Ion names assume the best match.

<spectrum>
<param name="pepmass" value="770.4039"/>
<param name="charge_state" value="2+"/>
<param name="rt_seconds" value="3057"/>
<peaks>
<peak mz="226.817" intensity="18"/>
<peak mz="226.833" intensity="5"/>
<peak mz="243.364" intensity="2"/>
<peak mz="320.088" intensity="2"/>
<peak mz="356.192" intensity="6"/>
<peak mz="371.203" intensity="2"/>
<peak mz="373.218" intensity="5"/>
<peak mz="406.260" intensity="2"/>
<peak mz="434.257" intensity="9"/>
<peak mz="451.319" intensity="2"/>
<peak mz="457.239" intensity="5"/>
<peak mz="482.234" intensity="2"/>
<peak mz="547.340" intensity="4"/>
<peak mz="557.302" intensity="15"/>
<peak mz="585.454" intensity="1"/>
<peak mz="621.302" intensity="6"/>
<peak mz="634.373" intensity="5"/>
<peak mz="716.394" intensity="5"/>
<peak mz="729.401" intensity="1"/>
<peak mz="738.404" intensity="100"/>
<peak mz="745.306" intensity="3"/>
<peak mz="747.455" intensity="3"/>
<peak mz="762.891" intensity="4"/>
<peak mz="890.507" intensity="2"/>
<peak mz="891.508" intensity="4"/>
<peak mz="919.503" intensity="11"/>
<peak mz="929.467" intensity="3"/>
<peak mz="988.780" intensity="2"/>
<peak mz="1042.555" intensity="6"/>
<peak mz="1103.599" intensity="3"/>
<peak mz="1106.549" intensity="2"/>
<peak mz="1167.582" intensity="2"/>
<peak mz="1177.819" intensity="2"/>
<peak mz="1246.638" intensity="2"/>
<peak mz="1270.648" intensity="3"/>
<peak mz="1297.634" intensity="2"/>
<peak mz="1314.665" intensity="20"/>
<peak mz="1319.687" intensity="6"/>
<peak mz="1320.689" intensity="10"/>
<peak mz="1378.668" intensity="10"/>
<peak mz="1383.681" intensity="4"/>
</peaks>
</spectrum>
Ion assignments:
320.09 internal GDM[Oxidation]
356.19 y3-NH3
373.22 y3
406.26 a1
434.26 b1
457.24 y4-NH3
547.34 b2
557.30 y5-CH4SO
621.30 y5
634.37 b3
738.40 parent-CH4SO++
747.46 b4
891.51 a6
919.50 b6
929.47 y9-CH4SO
1042.56 y10-CH4SO
1106.55 y10
1167.58 b8
1246.64 b9-H2O
Likeliest peptide: [TMTpro]-EISIGDM[Oxidation]TPTR, 0.99
Molecular formula: C58[13C]7H111N15[15N]2O23S; Theoretical neutral mass: 1538.7935 Da; Precursor error: -0.2 ppm; Share of listed intensity explained: 64%; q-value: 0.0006; Organism: Bdellovibrio bacteriovorus; Residues the ladder does not order: G5-D6, M7-T8, P9-R11

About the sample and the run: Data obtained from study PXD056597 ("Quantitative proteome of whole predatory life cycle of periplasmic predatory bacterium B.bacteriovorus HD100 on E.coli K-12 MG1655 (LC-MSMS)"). Source species: Bdellovibrio bacteriovorus HD100. Recorded for this sample: strain: HD100 and K-12 MG1655; material: cell pellet; genotype: wild type; medium: Ca/HEPES buffer. Digestion enzyme: trypsin. The spectra were recorded on Orbitrap Fusion Lumos.